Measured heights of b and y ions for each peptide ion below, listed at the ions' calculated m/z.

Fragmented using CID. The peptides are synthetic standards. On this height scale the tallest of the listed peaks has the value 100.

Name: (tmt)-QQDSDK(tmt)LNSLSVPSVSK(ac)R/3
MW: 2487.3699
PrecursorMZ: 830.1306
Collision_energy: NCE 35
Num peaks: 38
345.224 2 y2+
358.229 9 b1+
432.257 4 y3+
486.287 6 b2+
507.801 1 y9++
531.325 3 y4+
551.317 7 y10++
580.819 20 b6++
601.314 60 b3+
618.357 5 y5+
637.361 19 b7++
688.346 3 b4+
694.383 35 b8++
715.410 100 y6+
737.899 28 b9++
794.441 40 b10++
803.373 67 b5+
814.478 19 y7+
837.957 37 b11++
843.509 88 y13++
887.491 42 b12++
901.023 3 y14++
901.510 38 y8+
936.017 15 b13++
944.539 87 y15++
979.533 6 b14++
1002.052 9 y16++
1014.594 13 y9+
1029.068 5 b15++
1066.081 7 y17++
1072.584 5 b16++
1101.626 16 y10+
1157.636 21 b17++
1160.631 1 b6+
1215.669 12 y11+
1273.715 1 b7+
1328.753 4 y12+
1686.011 1 y13+

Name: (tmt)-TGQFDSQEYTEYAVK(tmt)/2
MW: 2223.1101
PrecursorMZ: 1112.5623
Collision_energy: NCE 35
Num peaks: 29
331.218 4 b1+
376.276 28 y1+
388.239 2 b2+
475.344 14 y2+
516.298 16 b3+
546.381 12 y3+
663.366 11 b4+
680.353 2 y9++
709.445 27 y4+
778.393 100 b5+
838.487 14 y5+
865.425 6 b6+
939.535 16 y6+
947.457 1 y14++
993.484 20 b7+
1102.598 9 y7+
1122.526 13 b8+
1231.641 12 y8+
1285.590 17 b9+
1359.699 5 y9+
1386.637 5 b10+
1446.731 70 y10+
1515.680 19 b11+
1561.758 7 y11+
1678.743 7 b12+
1708.827 8 y12+
1749.781 16 b13+
1848.849 18 b14+
1893.907 3 y14+

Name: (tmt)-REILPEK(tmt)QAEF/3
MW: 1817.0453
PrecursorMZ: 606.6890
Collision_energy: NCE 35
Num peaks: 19
193.639 7 b1++
258.161 27 b2++
314.703 33 b3++
371.245 53 b4++
419.771 13 b5++
484.292 53 b6++
494.225 7 y4+
515.314 7 b2+
539.293 33 y7++
595.835 7 y8++
628.398 13 b3+
662.921 60 b7++
726.951 100 b8++
741.482 60 b4+
762.469 100 b9++
826.990 100 b10++
851.482 40 y5+
967.577 7 b6+
1077.578 47 y7+

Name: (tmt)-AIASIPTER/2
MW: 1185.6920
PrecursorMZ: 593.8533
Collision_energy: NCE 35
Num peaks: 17
175.119 12 y1+
301.207 41 b1+
304.162 2 y2+
387.211 3 y7++
414.291 37 b2+
443.753 1 y8++
485.328 59 b3+
502.262 34 y4+
572.361 100 b4+
615.346 8 y5+
685.445 78 b5+
702.378 23 y6+
773.415 51 y7+
782.497 1 b6+
883.545 8 b7+
886.499 51 y8+
1012.588 32 b8+

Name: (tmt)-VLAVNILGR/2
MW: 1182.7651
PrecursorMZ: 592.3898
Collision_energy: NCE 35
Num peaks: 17
175.119 5 y1+
229.658 3 y4++
232.140 3 y2+
329.239 47 b1+
345.224 4 y3+
442.323 30 b2+
458.309 6 y4+
513.360 40 b3+
572.352 14 y5+
612.428 20 b4+
671.420 20 y6+
726.471 68 b5+
742.457 47 y7+
839.555 42 b6+
855.541 100 y8+
952.639 16 b7+
1009.661 13 b8+

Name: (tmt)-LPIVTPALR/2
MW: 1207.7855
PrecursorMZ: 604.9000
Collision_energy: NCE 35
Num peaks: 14
175.119 2 y1+
343.254 43 b1+
433.777 1 y8++
440.307 1 b2+
456.293 3 y4+
553.391 4 b3+
557.341 3 y5+
652.460 5 b4+
656.409 4 y6+
753.507 8 b5+
769.493 2 y7+
866.546 100 y8+
921.597 4 b7+
1034.681 5 b8+

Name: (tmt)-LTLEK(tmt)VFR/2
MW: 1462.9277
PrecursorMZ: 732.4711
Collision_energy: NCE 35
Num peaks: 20
322.187 12 y2+
343.254 65 b1+
389.760 12 y4++
421.256 7 y3+
444.302 31 b2+
454.282 2 y5++
510.824 5 y6++
522.347 32 b5++
557.386 28 b3+
561.348 14 y7++
571.881 55 b6++
645.415 85 b7++
686.429 87 b4+
778.514 100 y4+
907.556 29 y5+
1020.640 35 y6+
1043.687 11 b5+
1121.688 94 y7+
1142.755 21 b6+
1289.823 65 b7+

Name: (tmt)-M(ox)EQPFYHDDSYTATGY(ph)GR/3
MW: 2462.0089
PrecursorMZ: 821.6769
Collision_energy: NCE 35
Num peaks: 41
377.206 10 b1+
403.166 1 y7++
475.170 8 y3+
506.248 13 b2+
528.213 6 y9++
532.192 39 y4+
585.727 2 y10++
589.779 50 b7++
633.239 72 y5+
634.307 88 b3+
643.240 5 y11++
647.292 75 b8++
704.276 60 y6+
704.806 73 b9++
711.770 39 y12++
731.360 16 b4+
748.322 61 b10++
793.301 37 y13++
805.324 100 y7+
829.853 14 b11++
866.836 11 y14++
878.428 49 b5+
880.377 31 b12++
915.362 52 y15++
966.420 21 b14++
968.387 37 y8+
979.391 11 y16++
994.930 4 b15++
1041.491 70 b6+
1043.913 24 y17++
1055.419 64 y9+
1116.445 14 b16++
1144.956 13 b17++
1170.446 40 y10+
1178.550 6 b7+
1285.473 62 y11+
1293.577 2 b8+
1408.604 2 b9+
1422.532 14 y12+
1585.595 3 y13+
1732.664 1 y14+

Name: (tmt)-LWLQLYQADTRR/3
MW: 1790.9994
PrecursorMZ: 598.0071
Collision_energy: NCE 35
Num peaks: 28
175.119 12 y1+
216.638 69 y3++
274.151 3 y4++
309.670 4 y5++
331.220 2 y2+
343.254 20 b1+
373.699 10 y6++
432.268 16 y3+
455.230 18 y7++
511.773 8 y8++
529.334 39 b2+
547.295 10 y4+
575.802 14 y9++
618.332 11 y5+
632.344 11 y10++
642.418 55 b3+
725.383 55 y11++
746.390 9 y6+
770.476 100 b4+
809.451 91 b11++
883.560 72 b5+
909.454 6 y7+
1022.538 3 y8+
1046.624 16 b6+
1174.682 5 b7+
1245.719 4 b8+
1360.746 33 b9+
1461.794 2 b10+

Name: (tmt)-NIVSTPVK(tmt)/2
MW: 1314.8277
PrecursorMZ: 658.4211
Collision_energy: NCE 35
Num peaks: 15
344.213 47 b1+
376.276 41 y1+
430.276 3 y6++
457.297 67 b2+
475.344 4 y2+
556.366 64 b3+
572.397 100 y3+
643.398 30 b4+
673.445 23 y4+
744.445 38 b5+
760.477 77 y5+
841.498 3 b6+
859.545 82 y6+
940.567 21 b7+
972.629 23 y7+

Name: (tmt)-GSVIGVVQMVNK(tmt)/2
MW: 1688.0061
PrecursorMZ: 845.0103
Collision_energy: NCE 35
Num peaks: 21
287.192 5 b1+
374.224 24 b2+
376.276 33 y1+
473.292 71 b3+
474.281 10 y6++
490.319 48 y2+
586.376 62 b4+
589.387 33 y3+
643.398 52 b5+
720.428 38 y4+
742.466 100 b6+
848.486 5 y5+
947.555 71 y6+
969.593 29 b8+
1046.623 19 y7+
1100.634 24 b9+
1103.644 90 y8+
1199.702 33 b10+
1216.729 43 y9+
1313.745 19 b11+
1315.797 14 y10+